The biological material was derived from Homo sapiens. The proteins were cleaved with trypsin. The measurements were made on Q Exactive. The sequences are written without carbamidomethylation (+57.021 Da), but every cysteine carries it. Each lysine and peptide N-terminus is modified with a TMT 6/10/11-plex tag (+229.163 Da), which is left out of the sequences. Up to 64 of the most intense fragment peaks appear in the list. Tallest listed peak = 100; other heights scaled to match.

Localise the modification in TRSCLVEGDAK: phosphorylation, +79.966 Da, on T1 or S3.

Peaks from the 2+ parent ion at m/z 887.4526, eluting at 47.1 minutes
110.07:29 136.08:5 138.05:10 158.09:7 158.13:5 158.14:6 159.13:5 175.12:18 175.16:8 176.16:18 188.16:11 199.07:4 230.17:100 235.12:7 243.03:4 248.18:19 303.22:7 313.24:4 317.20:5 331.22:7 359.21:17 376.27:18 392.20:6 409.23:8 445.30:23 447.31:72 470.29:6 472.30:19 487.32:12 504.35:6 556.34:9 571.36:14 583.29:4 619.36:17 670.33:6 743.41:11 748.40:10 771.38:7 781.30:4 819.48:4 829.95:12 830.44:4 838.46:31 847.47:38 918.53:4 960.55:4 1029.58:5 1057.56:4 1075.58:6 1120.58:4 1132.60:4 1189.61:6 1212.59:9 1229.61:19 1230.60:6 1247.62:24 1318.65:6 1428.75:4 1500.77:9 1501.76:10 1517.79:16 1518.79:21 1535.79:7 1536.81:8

Ion evidence (b1 at 331.22 and b2 at 487.32) fits S3, not T1. The modification is assigned to S3: TRS(ph)CLVEGDAK.

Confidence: 99%
Peaks accounted for:
mz,ion
230.17,cleaved tag
303.22,a1
331.22,b1
376.27,y1
447.31,y2
470.29,b2-17
487.32,b2
556.34,b3-98
619.36,y4
748.40,y5
830.44,y6-17
838.46,p-98^2+
847.47,y6
960.55,y7
1057.56,b7-98
1120.58,y8
1189.61,y9-98
1229.61,b9-98